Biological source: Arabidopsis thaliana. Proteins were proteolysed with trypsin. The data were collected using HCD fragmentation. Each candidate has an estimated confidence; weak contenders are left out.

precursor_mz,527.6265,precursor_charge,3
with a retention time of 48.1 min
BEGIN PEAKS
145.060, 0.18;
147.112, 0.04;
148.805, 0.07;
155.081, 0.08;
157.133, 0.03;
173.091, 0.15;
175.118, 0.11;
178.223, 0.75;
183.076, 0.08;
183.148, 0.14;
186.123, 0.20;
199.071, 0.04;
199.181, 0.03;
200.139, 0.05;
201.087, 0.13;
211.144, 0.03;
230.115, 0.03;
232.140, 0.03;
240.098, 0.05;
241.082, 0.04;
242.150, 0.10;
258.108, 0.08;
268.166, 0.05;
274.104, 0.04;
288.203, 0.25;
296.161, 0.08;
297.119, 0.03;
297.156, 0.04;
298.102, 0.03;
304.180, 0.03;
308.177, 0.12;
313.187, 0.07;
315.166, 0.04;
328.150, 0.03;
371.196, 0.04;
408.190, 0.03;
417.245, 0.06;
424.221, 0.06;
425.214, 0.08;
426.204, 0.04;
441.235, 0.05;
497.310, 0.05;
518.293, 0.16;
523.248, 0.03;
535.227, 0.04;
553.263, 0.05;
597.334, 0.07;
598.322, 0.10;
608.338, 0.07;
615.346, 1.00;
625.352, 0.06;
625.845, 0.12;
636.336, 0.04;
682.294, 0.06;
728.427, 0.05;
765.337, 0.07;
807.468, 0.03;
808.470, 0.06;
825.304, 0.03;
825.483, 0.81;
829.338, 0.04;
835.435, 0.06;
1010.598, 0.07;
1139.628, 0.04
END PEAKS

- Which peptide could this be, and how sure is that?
    EALQEGKPIPTELR [0.99]

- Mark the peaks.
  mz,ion
173.09,a2
175.12,y1
183.08,b2-H2O
183.15,int PI-CO
186.12,int GK
201.09,b2
211.14,int PI
230.12,int QE-CO
240.10,int QE-H2O
242.15,int LQ
258.11,int QE
288.20,y2
296.16,b3-H2O
297.16,int EGK-H2O
308.18,y5^2+
313.19,int ALQ
315.17,int EGK
328.15,int PTE
417.25,y3
424.22,b4-H2O
441.24,int IPTE
518.29,y4
553.26,b5-H2O
597.33,y5-H2O
598.32,y5-NH3
615.35,y5
625.35,y11-H2O^2+
625.85,y11-NH3^2+
728.43,y6
807.47,y7-H2O
825.48,y7
835.44,b8-H2O
1010.60,y9